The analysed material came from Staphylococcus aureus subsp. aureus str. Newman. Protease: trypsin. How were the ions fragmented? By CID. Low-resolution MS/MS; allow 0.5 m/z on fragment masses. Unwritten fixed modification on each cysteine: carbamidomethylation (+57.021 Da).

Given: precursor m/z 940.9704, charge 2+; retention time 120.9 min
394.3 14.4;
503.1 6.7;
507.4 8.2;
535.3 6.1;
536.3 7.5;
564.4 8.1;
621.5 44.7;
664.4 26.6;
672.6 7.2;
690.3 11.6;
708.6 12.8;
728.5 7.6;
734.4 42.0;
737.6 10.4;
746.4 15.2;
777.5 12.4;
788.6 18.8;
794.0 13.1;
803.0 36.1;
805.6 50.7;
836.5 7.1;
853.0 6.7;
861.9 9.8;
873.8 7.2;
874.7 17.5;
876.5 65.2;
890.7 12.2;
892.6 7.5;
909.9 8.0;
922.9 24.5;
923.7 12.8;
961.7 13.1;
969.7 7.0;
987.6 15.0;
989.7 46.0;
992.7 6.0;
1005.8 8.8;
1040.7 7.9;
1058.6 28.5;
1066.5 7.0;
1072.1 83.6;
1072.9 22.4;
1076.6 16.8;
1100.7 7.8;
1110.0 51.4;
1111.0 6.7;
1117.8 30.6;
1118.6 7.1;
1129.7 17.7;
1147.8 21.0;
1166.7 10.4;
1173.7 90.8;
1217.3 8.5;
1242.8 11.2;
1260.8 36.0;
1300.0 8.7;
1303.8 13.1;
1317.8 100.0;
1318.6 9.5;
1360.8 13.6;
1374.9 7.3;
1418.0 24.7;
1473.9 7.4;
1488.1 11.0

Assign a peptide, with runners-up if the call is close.
TGFGTGGWQLAALNICSK
Conf.: 99%

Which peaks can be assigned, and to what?
y8 = 876.5; y7 = 805.6; y9 = 989.7; y5 = 621.5; y6 = 734.4; b13 = 1260.8; y10 = 1117.8; b11-H2O = 1058.6; y13 = 1418.0; b12 = 1147.8; y15++ or y7-NH3 = 788.6; b12-H2O = 1129.7; b11 = 1076.6; b8-H2O = 746.4; b10-H2O = 987.6; y3 = 394.3; y12 = 1360.8; y11 = 1303.8; y17++ = 890.7; b13-H2O = 1242.8; b15 = 1488.1; b10 = 1005.8; y4 = 507.4; y10-NH3 = 1100.7; b9 = 892.6; b14 = 1374.9; y16-H2O++ = 853.0

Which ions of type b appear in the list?
b9, b10, b11, b12, b13, b14 and b15.

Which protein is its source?
GMP reductase (guaC, A6QGN9), residues 180 to 197.

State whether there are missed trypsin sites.
Zero missed sites.

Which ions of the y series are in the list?
y3, y4, y5, y6, y7, y8, y9, y10, y11, y12, y13 and y17.